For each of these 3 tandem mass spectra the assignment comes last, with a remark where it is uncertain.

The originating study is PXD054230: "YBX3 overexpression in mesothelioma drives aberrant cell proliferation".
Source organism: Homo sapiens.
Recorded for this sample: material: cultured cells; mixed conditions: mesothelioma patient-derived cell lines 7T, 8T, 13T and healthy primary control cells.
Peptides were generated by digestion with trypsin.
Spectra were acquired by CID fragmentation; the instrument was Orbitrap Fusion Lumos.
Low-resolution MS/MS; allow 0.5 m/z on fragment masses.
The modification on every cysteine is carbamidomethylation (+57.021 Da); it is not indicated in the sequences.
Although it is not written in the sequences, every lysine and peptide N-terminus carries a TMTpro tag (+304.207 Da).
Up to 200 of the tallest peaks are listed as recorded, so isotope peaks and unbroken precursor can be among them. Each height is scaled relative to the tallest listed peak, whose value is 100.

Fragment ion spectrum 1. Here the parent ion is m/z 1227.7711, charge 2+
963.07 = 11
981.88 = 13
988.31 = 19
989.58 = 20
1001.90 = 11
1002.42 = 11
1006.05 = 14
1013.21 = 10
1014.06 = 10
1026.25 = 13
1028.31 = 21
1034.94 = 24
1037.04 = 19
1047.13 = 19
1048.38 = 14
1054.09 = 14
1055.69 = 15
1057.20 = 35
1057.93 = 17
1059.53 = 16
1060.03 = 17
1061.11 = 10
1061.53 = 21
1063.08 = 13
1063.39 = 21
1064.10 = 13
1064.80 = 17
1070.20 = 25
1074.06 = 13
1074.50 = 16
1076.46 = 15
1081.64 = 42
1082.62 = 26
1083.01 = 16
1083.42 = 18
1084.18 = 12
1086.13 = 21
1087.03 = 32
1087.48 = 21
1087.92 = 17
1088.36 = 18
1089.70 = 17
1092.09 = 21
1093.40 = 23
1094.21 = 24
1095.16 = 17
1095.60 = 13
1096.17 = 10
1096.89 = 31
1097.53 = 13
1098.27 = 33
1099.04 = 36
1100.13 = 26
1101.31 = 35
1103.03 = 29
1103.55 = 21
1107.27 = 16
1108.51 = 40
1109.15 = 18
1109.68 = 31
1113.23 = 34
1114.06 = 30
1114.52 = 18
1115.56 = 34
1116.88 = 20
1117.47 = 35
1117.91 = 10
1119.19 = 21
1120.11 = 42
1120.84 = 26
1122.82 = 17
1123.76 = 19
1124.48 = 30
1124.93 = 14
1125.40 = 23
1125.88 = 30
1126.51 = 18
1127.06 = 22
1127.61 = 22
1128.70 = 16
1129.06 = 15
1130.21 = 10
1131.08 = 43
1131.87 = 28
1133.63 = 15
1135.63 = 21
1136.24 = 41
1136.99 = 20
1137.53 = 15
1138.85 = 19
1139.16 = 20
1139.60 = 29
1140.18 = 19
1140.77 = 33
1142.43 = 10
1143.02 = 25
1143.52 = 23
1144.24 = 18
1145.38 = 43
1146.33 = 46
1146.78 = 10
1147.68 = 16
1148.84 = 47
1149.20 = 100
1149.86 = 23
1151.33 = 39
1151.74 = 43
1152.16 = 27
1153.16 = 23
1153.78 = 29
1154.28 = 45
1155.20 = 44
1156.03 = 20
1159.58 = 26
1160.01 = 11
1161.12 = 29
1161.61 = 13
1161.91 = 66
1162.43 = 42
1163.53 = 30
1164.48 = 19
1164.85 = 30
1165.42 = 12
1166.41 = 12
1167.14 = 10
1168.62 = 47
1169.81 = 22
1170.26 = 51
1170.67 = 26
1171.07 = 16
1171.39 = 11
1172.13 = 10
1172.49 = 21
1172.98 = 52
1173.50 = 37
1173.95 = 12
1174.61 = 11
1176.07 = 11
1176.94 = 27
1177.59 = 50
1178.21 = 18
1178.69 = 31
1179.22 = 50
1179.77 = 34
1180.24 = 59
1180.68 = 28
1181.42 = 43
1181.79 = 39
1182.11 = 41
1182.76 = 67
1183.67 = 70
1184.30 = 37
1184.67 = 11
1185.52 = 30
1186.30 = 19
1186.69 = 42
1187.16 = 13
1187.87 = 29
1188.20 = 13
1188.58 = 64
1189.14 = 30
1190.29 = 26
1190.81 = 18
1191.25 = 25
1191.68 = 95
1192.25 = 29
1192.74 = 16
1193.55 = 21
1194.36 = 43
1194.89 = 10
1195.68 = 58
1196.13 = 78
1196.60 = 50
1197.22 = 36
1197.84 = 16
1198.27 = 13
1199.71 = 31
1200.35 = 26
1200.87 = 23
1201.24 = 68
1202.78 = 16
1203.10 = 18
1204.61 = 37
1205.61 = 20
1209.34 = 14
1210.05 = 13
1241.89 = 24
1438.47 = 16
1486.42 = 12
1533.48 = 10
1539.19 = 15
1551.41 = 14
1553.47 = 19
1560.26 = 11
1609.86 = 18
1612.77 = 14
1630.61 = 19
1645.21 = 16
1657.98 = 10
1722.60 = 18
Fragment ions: none
Peptide candidates: none found

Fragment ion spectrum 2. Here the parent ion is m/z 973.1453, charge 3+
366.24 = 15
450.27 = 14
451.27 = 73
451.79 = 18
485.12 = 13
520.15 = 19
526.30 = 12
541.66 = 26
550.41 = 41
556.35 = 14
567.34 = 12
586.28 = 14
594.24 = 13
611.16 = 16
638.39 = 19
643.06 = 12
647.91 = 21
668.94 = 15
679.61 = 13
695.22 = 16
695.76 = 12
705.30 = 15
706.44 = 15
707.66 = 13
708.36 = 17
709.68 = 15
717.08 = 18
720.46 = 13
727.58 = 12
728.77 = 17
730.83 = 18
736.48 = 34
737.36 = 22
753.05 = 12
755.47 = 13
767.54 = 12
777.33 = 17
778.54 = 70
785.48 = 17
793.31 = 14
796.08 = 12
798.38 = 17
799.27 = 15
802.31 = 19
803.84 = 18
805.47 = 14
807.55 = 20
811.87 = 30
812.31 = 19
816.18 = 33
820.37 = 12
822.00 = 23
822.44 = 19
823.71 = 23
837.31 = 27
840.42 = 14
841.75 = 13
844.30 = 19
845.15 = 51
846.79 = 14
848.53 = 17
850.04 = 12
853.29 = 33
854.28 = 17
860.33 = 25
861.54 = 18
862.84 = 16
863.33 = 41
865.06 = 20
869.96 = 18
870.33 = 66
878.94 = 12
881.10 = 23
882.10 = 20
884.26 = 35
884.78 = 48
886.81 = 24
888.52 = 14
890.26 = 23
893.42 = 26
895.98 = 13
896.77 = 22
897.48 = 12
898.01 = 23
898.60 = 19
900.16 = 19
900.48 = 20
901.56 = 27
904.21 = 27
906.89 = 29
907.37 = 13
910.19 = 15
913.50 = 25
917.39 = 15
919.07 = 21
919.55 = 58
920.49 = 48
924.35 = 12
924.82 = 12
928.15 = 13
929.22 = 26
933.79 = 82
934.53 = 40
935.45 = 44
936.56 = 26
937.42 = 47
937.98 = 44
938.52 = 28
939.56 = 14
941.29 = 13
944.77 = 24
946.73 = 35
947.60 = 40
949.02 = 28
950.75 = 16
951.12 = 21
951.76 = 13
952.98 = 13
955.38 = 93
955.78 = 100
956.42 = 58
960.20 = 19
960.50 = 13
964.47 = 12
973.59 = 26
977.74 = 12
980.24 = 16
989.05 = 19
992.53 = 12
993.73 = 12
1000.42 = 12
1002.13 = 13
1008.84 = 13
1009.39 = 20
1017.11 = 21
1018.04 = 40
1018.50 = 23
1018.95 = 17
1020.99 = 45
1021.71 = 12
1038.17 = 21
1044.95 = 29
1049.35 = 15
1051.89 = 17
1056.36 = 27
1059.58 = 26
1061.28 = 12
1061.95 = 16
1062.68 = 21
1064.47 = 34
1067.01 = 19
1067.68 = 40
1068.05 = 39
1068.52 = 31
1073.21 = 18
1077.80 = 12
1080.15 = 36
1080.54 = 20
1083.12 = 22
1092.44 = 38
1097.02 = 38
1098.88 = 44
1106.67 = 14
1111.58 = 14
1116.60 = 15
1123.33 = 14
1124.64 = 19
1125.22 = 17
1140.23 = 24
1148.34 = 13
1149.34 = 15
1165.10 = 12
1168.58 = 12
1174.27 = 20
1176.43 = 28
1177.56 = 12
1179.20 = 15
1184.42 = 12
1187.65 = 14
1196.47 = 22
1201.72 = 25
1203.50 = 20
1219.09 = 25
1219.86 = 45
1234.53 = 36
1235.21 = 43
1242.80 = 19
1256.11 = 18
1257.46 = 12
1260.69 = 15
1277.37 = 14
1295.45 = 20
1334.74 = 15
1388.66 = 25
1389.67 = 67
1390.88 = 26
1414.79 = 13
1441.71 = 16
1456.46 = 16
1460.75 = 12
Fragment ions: none
Peptide candidates: no confident match

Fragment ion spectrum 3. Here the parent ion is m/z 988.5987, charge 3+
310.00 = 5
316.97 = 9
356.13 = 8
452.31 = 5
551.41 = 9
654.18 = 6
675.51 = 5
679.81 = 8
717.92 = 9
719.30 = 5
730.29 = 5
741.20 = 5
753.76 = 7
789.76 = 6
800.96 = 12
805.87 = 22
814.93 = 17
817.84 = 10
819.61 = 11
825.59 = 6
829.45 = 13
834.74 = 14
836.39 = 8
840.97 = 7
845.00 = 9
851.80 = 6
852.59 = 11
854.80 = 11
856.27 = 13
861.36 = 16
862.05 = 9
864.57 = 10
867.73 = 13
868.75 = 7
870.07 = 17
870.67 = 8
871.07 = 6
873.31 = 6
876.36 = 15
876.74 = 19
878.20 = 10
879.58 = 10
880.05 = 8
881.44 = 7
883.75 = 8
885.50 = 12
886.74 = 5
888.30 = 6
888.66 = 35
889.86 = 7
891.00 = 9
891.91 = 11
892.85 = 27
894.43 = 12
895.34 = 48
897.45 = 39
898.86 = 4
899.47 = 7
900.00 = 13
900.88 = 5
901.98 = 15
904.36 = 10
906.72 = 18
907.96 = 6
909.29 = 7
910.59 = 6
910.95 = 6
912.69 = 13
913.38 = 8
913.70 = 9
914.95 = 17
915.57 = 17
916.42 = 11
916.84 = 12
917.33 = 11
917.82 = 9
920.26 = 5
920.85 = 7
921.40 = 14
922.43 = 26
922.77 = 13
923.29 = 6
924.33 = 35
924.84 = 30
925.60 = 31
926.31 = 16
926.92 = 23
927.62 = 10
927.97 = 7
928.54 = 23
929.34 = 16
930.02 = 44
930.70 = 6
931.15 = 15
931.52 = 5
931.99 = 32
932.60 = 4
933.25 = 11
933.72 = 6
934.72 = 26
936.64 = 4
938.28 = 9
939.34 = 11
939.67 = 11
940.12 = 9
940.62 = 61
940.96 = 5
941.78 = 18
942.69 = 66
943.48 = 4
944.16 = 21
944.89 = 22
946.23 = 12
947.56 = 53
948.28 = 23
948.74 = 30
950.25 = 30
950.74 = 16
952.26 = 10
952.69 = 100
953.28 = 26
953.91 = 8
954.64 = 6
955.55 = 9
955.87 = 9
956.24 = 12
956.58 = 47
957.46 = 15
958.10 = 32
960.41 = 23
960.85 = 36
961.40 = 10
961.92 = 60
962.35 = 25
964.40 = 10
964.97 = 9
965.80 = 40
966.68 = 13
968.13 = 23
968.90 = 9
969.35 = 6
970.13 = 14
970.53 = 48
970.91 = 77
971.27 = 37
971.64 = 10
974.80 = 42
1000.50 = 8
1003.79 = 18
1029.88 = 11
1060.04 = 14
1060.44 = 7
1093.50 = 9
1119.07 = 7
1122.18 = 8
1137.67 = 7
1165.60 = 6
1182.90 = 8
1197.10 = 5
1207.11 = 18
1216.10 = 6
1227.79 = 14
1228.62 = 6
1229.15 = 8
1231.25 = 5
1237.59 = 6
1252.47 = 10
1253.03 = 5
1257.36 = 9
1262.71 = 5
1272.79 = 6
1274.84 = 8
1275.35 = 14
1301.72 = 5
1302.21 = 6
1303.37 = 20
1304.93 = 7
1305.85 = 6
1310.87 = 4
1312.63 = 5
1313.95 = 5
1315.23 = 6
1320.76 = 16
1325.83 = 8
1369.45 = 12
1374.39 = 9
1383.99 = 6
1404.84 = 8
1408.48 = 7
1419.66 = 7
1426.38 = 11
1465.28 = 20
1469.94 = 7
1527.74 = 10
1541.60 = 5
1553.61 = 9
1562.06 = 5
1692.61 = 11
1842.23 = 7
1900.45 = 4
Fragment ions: none
Peptide candidates: not identified